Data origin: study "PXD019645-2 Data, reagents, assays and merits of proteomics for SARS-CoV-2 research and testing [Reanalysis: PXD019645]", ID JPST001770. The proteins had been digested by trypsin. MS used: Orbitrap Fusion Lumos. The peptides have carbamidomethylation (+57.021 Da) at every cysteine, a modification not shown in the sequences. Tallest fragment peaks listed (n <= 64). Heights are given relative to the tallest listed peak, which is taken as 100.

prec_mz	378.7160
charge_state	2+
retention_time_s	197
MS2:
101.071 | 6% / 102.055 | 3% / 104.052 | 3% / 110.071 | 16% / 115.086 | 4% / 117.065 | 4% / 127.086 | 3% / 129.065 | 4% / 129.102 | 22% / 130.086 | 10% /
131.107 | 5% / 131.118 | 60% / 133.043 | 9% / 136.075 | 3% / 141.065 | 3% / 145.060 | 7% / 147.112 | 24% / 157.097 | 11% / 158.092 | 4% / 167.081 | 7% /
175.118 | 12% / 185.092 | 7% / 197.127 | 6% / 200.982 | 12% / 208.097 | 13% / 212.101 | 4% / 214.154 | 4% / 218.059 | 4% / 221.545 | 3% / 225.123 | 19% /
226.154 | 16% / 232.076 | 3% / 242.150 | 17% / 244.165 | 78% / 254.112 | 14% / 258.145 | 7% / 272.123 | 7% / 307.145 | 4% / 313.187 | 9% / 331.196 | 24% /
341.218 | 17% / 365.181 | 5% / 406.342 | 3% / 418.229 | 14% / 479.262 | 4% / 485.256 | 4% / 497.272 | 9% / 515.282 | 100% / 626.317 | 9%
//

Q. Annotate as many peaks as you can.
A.
- y1, 147.112
- y2, 244.165
- y3, 331.196
- y4, 418.229
- y5, 515.282
- y5^2+, 258.145
- b2, 242.150
- y1-H2O, 129.102
- y1-NH3, 130.086
- y2-H2O, 226.154
- y3-H2O, 313.187
- y5-H2O, 497.272
- y6-NH3, 626.317
- b2-NH3, 225.123
- a2, 214.154
- int(PS-CO), 157.097
- int(PS-H2O), 167.081
- int(PS), 185.092
- int(PSS-H2O), 254.112
- int(PSS), 272.123
- imm(Q), 101.071

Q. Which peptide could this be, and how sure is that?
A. LQPSSPK
Posterior probability: 98%
Other possibilities: -

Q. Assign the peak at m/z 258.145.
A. m/z 258.145 is identified as y5^2+, representing the last 5 residues (PSSPK), charge 2+.

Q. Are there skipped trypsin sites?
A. None present.